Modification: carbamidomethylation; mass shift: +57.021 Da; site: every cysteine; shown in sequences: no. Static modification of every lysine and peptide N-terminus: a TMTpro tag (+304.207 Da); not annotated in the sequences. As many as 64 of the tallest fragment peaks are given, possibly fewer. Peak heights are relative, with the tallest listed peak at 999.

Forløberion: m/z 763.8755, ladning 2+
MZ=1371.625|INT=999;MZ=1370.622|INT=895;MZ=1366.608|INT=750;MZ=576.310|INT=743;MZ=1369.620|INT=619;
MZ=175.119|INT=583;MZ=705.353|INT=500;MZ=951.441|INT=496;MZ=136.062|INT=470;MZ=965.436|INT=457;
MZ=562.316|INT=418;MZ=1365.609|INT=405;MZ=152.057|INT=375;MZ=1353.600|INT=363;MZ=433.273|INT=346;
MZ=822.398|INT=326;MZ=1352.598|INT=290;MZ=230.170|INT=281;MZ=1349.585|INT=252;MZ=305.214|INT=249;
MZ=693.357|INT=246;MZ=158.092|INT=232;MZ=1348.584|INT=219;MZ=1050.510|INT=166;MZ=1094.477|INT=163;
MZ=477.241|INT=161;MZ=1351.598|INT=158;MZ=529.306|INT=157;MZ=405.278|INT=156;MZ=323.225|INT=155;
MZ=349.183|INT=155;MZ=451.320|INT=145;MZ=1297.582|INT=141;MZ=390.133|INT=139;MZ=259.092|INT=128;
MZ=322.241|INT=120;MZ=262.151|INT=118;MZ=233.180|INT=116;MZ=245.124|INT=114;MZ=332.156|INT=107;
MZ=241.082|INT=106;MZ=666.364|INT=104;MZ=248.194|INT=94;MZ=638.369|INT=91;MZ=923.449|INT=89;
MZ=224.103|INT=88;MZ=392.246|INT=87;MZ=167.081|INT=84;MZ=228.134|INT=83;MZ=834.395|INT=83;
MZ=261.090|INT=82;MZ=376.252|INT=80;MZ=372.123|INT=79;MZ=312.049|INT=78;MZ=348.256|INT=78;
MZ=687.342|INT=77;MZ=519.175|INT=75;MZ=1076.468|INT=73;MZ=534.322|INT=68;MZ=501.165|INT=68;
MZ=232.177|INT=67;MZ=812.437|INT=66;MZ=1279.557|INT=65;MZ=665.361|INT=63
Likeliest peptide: QEMQ[+0.9840]EVQSSR (0.99)
Modifications: deamidation on Q4; Chemical formula: C55[13C]7H104N16[15N]2O24S; Calculated mass: 1525.7367 Da; Explained intensity: 44%; Backbone bonds with an ion: 9 of 9; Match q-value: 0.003; Protein's organism: Mus musculus; Precursor neutral mass: 1525.736 Da; Residues the ladder does not order: none
Fragment matches:
MZ=1371.625|INT=999 = none;MZ=1370.622|INT=895 = none;MZ=1366.608|INT=750 = none;MZ=576.310|INT=743 = y_5;MZ=1369.620|INT=619 = none;
MZ=175.119|INT=583 = y_1;MZ=705.353|INT=500 = y_6;MZ=951.441|INT=496 = b_5;MZ=136.062|INT=470 = none;MZ=965.436|INT=457 = y_8;
MZ=562.316|INT=418 = b_2;MZ=1365.609|INT=405 = none;MZ=152.057|INT=375 = none;MZ=1353.600|INT=363 = none;MZ=433.273|INT=346 = b_1;
MZ=822.398|INT=326 = b_4;MZ=1352.598|INT=290 = none;MZ=230.170|INT=281 = none;MZ=1349.585|INT=252 = none;MZ=305.214|INT=249 = cleaved tag;
MZ=693.357|INT=246 = b_3;MZ=158.092|INT=232 = y_1-NH3;MZ=1348.584|INT=219 = none;MZ=1050.510|INT=166 = b_6;MZ=1094.477|INT=163 = y_9;
MZ=477.241|INT=161 = y_4;MZ=1351.598|INT=158 = none;MZ=529.306|INT=157 = none;MZ=405.278|INT=156 = a_1;MZ=323.225|INT=155 = none;
MZ=349.183|INT=155 = y_3;MZ=451.320|INT=145 = none;MZ=1297.582|INT=141 = none;MZ=390.133|INT=139 = EMQ[+0.9840] internal;MZ=259.092|INT=128 = none;
MZ=322.241|INT=120 = none;MZ=262.151|INT=118 = y_2;MZ=233.180|INT=116 = none;MZ=245.124|INT=114 = y_2-NH3;MZ=332.156|INT=107 = y_3-NH3;
MZ=241.082|INT=106 = none;MZ=666.364|INT=104 = none;MZ=248.194|INT=94 = none;MZ=638.369|INT=91 = none;MZ=923.449|INT=89 = a_5;
MZ=224.103|INT=88 = none;MZ=392.246|INT=87 = none;MZ=167.081|INT=84 = none;MZ=228.134|INT=83 = none;MZ=834.395|INT=83 = y_7;
MZ=261.090|INT=82 = none;MZ=376.252|INT=80 = none;MZ=372.123|INT=79 = EMQ[+0.9840]-H2O internal;MZ=312.049|INT=78 = none;MZ=348.256|INT=78 = none;
MZ=687.342|INT=77 = y_6-H2O;MZ=519.175|INT=75 = EMQ[+0.9840]E internal;MZ=1076.468|INT=73 = y_9-H2O;MZ=534.322|INT=68 = a_2;MZ=501.165|INT=68 = none;
MZ=232.177|INT=67 = none;MZ=812.437|INT=66 = none;MZ=1279.557|INT=65 = none;MZ=665.361|INT=63 = a_3

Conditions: Derived from Mus musculus. Protein cleavage by trypsin. Instrument and fragmentation method: Q Exactive HF, HCD.